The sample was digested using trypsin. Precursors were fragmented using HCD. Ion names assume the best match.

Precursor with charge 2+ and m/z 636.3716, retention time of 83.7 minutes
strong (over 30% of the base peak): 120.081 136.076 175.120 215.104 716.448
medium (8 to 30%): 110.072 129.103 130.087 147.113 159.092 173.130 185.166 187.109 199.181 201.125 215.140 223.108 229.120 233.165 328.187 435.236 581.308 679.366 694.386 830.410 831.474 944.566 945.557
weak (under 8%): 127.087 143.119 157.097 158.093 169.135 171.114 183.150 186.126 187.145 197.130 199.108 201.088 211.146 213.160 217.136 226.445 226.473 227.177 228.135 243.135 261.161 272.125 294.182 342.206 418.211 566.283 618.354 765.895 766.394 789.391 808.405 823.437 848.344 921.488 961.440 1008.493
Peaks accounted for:
120.081,imm. F
716.448,y6
215.104,b2
175.120,y1
187.109,a2
831.474,y7
944.566,y8
328.187,b3
158.093,y1-17
342.206,internal ILD
Best match: DVILDPLLAFR [near certain]
Elemental formula: C60H98N14O16; Precursor error: +0.1 ppm; Bonds covered: 5 of 10; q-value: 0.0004